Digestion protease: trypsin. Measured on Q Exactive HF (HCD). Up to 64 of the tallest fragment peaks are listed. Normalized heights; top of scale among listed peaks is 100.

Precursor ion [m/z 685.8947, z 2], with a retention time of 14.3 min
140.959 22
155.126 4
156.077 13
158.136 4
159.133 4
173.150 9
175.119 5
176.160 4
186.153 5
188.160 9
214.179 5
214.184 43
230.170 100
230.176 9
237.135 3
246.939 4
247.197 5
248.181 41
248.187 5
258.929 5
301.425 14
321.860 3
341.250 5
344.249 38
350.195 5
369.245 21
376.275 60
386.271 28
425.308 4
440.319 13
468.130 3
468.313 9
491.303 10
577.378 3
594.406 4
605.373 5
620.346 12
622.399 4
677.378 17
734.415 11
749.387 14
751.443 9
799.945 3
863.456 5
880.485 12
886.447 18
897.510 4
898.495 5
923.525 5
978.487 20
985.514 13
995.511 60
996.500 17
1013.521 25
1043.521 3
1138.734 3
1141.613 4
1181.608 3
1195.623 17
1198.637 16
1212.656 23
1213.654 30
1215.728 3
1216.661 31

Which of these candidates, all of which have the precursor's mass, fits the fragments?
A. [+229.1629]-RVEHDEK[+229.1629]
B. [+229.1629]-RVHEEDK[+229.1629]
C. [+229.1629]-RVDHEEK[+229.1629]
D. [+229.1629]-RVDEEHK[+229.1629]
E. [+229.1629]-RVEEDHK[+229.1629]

B fits best. b and y ion matches: 7 for A, 11 for B, 5 for C, 5 for D and 5 for E.

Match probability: 0.99
Ion assignments: 376.28 y1, 491.30 y2, 620.35 y3, 749.39 y4, 886.45 y5, 985.51 y6, 386.27 b1, 622.40 b3, 751.44 b4, 880.49 b5, 995.51 b6, 468.31 b2-NH3, 605.37 b3-NH3, 734.42 b4-NH3, 863.46 b5-NH3, 978.49 b6-NH3, 594.41 a3, 677.38 precursor-NH3²⁺, 230.17 cleaved tag